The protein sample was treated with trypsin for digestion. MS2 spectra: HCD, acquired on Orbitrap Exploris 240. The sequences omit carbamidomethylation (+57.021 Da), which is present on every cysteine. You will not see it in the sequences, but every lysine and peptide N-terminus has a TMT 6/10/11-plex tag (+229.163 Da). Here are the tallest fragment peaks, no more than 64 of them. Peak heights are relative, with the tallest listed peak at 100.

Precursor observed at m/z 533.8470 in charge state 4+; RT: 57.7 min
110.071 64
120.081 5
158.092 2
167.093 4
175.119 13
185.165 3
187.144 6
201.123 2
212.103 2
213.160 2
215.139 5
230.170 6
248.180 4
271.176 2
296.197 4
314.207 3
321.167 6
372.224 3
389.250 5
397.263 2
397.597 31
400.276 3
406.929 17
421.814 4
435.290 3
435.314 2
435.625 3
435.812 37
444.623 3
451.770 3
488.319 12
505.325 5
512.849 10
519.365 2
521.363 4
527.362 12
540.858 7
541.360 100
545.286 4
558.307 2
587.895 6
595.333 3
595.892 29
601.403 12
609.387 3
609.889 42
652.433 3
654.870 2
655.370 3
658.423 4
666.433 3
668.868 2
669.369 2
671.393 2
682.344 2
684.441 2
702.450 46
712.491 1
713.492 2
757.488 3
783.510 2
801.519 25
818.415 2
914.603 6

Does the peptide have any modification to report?
No, none.

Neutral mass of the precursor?
The value is 2131.359 Da, the product of (m/z − 1.00728) and 4.

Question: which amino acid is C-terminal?
Arginine [R].

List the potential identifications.
1. GLLKPGGHLVTLVTLR (99%)

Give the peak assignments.
175.119 (y1), 389.250 (y3), 488.319 (y4), 601.403 (y5), 702.450 (y6), 801.519 (y7), 914.603 (y8), 400.276 (b2), 435.812 (b4^2+), 512.849 (b6^2+), 541.360 (b7^2+), 609.889 (b8^2+), 406.929 (b8^3+), 666.433 (b9^2+), 444.623 (b9^3+), 158.092 (y1-NH3), 271.176 (y2-NH3), 372.224 (y3-NH3), 684.441 (y6-H2O), 783.510 (y7-H2O), 757.488 (b11-H2O^2+), 185.165 (internal LV-CO), 187.144 (internal TL-CO), 201.123 (internal VT), 212.103 (internal PGG), 213.160 (internal LV), 215.139 (internal TL), 296.197 (internal LVT-H2O), 314.207 (internal LVT), 110.071 (imm. H), 230.170 (tag ion)

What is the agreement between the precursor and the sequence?
m/z calculated: 533.8475. Resulting error: -1.0 ppm.

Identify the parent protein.
Indolethylamine N-methyltransferase (Inmt, P40936), residues 186 to 201.